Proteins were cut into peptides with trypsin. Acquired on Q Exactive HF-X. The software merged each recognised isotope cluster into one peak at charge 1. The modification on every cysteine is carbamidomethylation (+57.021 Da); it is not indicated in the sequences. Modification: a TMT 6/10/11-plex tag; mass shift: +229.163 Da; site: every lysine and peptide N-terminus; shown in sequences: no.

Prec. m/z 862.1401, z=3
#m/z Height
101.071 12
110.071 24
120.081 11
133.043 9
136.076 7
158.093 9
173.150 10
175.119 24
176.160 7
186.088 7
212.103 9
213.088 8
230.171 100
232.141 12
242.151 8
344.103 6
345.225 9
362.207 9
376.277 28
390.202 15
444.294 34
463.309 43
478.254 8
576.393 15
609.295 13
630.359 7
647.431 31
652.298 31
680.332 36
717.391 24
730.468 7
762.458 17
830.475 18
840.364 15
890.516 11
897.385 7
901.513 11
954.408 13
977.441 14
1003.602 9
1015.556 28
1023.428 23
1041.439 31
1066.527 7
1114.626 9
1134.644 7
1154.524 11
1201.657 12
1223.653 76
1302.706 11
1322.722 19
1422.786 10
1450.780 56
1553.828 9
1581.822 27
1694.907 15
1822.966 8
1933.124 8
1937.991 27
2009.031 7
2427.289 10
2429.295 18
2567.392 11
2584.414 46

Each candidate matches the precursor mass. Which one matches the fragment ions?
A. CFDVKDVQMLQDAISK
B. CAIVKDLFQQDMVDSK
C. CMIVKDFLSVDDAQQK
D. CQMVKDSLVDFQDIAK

Option: A; peptide: CFDVKDVQMLQDAISK. b and y ion matches: 19 for A, 3 for B, 2 for C and 2 for D.

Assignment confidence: 99%
Fragment matches:
immonium Q	101.071
immonium F	120.081
immonium C(cam)	133.043
cleaved tag	230.171
internal LQ	242.151
a_1	362.207
y_1	376.277
b_1	390.202
y_2	463.309
y_3	576.393
y_4	647.431
b_3	652.298
y_5	762.458
y_6	890.516
y_7	1003.602
y_8	1134.644
b_6	1223.653
b_7	1322.722
a_8	1422.786
b_8	1450.780
a_9	1553.828
b_9	1581.822
b_10	1694.907
b_11	1822.966
y_13	1933.124
b_12	1937.991
b_13	2009.031
precursor	2584.414